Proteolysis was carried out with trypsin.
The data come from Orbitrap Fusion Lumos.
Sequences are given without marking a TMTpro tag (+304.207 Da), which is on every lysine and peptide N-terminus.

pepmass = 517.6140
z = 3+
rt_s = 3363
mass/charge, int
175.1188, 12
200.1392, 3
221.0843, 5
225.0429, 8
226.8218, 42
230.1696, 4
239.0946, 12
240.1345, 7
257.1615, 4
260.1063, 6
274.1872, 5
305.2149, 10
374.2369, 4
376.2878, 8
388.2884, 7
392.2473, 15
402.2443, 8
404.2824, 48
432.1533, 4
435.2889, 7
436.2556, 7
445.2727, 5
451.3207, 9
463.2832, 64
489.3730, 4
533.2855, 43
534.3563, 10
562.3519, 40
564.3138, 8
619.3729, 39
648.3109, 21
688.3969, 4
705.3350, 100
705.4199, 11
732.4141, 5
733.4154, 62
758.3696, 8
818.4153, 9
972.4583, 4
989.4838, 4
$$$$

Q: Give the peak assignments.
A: 175.1188 y1, 274.1872 y2, 402.2443 y3, 533.2855 y4, 648.3109 y5, 705.3350 y6, 818.4153 y7, 989.4838 y9, 392.2473 b1, 463.2832 b2, 562.3519 b3, 619.3729 b4, 733.4154 b5, 257.1615 y2-NH3, 972.4583 y9-NH3, 445.2727 b2-H2O, 435.2889 a2, 534.3563 a3, 705.4199 a5, 260.1063 int(MQ), 432.1533 int(GDMQ), 305.2149 whole tag

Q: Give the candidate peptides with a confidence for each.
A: SAVGNIGDMQVR, probability 99%

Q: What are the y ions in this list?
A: y1, y2, y3, y4, y5, y6, y7 and y9.